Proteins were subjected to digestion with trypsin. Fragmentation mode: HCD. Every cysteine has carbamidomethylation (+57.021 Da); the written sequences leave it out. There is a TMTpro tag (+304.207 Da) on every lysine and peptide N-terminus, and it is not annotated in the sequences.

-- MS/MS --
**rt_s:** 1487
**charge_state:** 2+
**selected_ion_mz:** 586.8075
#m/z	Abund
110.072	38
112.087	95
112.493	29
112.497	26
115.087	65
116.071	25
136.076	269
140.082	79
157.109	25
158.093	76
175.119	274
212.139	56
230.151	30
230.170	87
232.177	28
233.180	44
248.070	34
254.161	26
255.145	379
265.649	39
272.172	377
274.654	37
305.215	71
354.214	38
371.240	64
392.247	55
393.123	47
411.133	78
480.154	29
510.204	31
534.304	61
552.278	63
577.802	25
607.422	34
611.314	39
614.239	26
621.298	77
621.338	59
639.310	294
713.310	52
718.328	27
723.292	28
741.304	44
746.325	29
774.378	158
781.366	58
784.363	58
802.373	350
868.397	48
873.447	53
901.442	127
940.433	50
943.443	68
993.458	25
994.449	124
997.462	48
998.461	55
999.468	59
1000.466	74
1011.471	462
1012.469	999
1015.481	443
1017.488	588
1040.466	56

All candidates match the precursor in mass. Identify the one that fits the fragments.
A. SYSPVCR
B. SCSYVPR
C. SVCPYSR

The peptide is SCSYVPR (B). How many b and y ions does each candidate match? 3 for A, 11 for B and 3 for C.

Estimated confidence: 99%
What each peak is: 112.087 immonium R-NH3, 136.076 immonium Y, 157.109 y1-H2O, 158.093 y1-NH3, 175.119 y1, 254.161 y2-H2O, 255.145 y2-NH3, 272.172 y2, 305.215 whole tag, 354.214 y3-NH3, 371.240 y3, 392.247 b1, 393.123 CSY-H2O internal, 411.133 CSY internal, 510.204 CSYV internal, 534.304 y4, 552.278 b2, 577.802 parent-H2O 2+, 611.314 a3, 621.298 b3-H2O, 621.338 y5, 639.310 b3, 774.378 a4, 781.366 y6, 784.363 b4-H2O, 802.373 b4, 873.447 a5, 901.442 b5